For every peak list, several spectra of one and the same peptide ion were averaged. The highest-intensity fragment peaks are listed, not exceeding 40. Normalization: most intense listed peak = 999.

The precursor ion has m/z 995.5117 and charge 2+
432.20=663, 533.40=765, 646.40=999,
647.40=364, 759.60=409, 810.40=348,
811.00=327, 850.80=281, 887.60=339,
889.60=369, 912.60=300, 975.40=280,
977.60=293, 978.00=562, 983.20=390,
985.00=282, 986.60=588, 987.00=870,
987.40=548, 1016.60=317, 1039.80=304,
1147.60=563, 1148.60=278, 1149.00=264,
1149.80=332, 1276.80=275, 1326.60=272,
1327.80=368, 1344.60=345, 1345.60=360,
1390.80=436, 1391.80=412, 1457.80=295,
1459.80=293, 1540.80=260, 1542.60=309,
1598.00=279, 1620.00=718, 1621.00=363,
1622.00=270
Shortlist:
- ASLVTQNEMEQILTGLDK - 0.99
Mods: none
Elemental formula: C84H144N22O31S
Explained intensity: 61%
Residues the ladder does not order: A1-V4, T5-Q6, G15-K18
Fragment ions: y4 432.20, y5 533.40, y6 646.40, y6 isotope 647.40, y7 759.60, y14++ 810.40, y8 887.60, prec-H2O++ 987.00, y9 1016.60, y10 1147.60, y10 isotope 1148.60, y11 1276.80, b12-H2O 1326.60, b12 1344.60, b12 isotope 1345.60, y12 1390.80, y12 isotope 1391.80, b13 1457.80, b14-H2O 1540.80, b15-H2O 1598.00, y14 1620.00, y14 isotope 1621.00

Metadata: Sample organism: Danio rerio. Fragmentation | CID. Fragment tolerance: 0.5 m/z.